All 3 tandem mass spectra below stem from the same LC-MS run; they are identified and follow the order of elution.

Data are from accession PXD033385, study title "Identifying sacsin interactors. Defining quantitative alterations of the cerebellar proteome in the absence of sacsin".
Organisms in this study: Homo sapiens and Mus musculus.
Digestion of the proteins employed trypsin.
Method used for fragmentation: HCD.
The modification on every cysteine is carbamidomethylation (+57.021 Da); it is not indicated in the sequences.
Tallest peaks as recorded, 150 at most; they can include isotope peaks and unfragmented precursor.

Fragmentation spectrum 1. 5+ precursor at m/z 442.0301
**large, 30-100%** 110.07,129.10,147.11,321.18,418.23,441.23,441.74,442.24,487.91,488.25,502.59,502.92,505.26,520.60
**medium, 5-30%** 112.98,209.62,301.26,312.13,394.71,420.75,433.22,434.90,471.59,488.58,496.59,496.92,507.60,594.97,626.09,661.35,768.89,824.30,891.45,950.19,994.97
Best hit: HSSLSSSAKPERHTPVSPSSK (prob. 0.90)
Peak labels:
110.07: imm(H)
129.10: y1-H2O
147.11: y1
209.62: y4^2
312.13: b3
321.18: y3
418.23: y4
502.59: b14^3
502.92: b14^3 iso1
505.26: y5
661.35: y12^2
891.45: y17^2

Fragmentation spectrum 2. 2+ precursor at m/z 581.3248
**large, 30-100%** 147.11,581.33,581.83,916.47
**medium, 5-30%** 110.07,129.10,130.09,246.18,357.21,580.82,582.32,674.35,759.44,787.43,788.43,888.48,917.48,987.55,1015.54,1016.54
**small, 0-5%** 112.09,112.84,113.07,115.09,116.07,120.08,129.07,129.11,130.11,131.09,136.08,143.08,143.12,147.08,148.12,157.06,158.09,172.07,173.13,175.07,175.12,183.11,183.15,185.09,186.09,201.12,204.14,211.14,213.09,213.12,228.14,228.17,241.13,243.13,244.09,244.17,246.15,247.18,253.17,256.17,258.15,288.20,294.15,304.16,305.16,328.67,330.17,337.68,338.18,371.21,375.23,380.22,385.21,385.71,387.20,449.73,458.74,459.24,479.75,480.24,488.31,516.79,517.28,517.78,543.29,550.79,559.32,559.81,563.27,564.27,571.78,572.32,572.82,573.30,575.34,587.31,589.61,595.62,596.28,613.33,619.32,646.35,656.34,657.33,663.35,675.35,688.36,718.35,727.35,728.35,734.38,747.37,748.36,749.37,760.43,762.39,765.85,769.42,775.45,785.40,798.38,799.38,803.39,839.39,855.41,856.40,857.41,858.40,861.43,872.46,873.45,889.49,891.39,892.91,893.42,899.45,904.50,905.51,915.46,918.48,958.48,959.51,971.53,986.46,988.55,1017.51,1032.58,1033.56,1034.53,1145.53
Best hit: TRETVSIEVK (prob. 0.99)
Peak labels:
112.09: imm(R-NH3)
129.10: y1-H2O
129.11: imm(R)
130.09: y1-NH3
130.11: y1-H2O iso1
131.09: y1-NH3 iso1
147.11: y1
148.12: y1 iso1
173.13: internal TV-CO
183.11: internal TV-H2O
201.12: internal TV
228.17: y2-H2O
241.13: b2-NH3
243.13: internal IE
246.18: y2
247.18: y2 iso1
258.15: b2
328.67: b6-H2O^2
330.17: internal ETV
337.68: b6^2
338.18: b6^2 iso1
357.21: y3-H2O
375.23: y3
385.21: b7-H2O^2
385.71: b7-H2O^2 iso1
387.20: b3
449.73: b8-H2O^2
458.74: b8^2
459.24: b8^2 iso1
488.31: y4
559.32: a5
572.32: prec-H2O^2
572.82: prec-H2O^2 iso1
575.34: y5
581.33: prec^2
581.83: prec^2 iso1
587.31: b5
656.34: b6-H2O
674.35: b6
675.35: b6 iso1
759.44: a7
769.42: b7-H2O
775.45: y7
787.43: b7
788.43: b7 iso1
888.48: a8
889.49: a8 iso1
899.45: b8-NH3
904.50: y8
905.51: y8 iso1
916.47: b8
917.48: b8 iso1
918.48: b8 iso2
987.55: a9
988.55: a9 iso1
1015.54: b9
1016.54: b9 iso1

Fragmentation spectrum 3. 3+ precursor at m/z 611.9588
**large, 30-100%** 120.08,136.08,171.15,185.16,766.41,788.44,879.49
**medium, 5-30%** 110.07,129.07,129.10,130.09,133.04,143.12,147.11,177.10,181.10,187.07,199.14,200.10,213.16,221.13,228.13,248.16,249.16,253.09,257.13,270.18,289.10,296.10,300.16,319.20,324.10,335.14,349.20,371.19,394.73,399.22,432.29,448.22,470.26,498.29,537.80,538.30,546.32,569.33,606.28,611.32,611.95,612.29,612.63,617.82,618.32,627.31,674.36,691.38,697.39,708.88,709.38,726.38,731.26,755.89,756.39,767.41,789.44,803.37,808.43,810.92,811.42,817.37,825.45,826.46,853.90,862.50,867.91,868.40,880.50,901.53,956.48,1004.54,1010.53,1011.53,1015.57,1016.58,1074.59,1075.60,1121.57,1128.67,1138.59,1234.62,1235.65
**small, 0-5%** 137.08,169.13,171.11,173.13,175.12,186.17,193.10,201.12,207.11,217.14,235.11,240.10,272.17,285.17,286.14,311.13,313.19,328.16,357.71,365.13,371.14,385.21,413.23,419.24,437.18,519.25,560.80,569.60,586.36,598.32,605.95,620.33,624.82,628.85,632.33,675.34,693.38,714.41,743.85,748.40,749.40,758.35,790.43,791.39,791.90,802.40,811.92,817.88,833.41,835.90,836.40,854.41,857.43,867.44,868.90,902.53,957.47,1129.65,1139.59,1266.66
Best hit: YCYICPDIVREFAK (prob. 0.90)
Peak labels:
120.08: imm(F)
129.10: y1-H2O
130.09: y1-NH3
133.04: imm(C(cam))
136.08: imm(Y)
137.08: imm(Y) iso1
147.11: y1
201.12: y2-NH3
296.10: a2
324.10: b2
537.80: y9^2
605.95: prec-H2O^3
611.95: prec^3
612.29: prec^3 iso1
617.82: y10^2
618.32: y10^2 iso1
674.36: y11^2
755.89: y12^2
756.39: y12^2 iso1
835.90: y13^2
836.40: y13^2 iso1
1074.59: y9
1075.60: y9 iso1
1234.62: y10
Probably co-isolated: VLGFCQLNLPSGKFPR, charge 3, m/z 611.67; its peaks: y1 175.12, b2 213.16, b3 270.18, y2 272.17, y3 419.24, y7 788.44, y8 901.53, y9 1015.57